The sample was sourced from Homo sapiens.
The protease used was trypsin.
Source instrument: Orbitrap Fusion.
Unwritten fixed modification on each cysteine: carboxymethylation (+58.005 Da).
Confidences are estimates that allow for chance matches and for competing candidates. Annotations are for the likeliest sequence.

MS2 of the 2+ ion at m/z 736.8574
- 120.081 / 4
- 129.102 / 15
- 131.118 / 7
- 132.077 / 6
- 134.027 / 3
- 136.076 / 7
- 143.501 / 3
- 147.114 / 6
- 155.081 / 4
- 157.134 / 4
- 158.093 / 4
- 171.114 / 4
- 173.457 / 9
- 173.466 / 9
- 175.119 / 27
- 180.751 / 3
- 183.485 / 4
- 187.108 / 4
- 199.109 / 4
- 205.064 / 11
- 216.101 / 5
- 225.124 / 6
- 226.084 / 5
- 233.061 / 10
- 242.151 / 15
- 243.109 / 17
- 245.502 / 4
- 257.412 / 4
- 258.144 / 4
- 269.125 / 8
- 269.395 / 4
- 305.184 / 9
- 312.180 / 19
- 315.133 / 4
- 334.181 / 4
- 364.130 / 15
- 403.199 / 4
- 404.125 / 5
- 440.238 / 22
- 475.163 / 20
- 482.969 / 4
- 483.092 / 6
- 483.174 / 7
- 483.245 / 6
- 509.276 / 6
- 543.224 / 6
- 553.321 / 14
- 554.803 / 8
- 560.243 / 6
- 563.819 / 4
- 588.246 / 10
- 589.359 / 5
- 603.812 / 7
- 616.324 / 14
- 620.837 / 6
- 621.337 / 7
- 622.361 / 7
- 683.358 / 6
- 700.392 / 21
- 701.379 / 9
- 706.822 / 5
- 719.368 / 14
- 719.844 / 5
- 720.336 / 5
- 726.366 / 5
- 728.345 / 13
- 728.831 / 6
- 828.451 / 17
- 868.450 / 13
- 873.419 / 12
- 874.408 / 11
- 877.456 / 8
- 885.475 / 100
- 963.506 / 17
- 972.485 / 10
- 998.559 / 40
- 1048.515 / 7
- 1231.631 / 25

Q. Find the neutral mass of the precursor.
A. Using (m/z − 1.00728) × 2, the mass is 1471.700 Da.

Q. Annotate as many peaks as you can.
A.
885.475	y7
998.559	y8
175.119	y1
440.238	y3
700.392	y5
475.163	b4
312.180	y2
828.451	y6
243.109	internal-NQ
242.151	internal-QL
553.321	y4
868.450	y7-NH3
728.345	parent-NH3^2+
205.064	a2
233.061	b2
588.246	b5
621.337	y10^2+ iso1
620.837	y10^2+
404.125	internal-CNQ
158.093	y1-NH3
171.114	internal-LG
120.081	immonium F

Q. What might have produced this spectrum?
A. ACNQLGQFLQHR, 0.99

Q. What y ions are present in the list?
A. y1, y2, y3, y4, y5, y6, y7, y8 and y10.

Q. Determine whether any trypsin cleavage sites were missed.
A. No.

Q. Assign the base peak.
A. It is y7 at m/z 885.475: the last 7 residues (GQFLQHR), charge 1+.

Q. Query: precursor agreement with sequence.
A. Since the calculated m/z is 736.8568, the error works out to +0.8 ppm.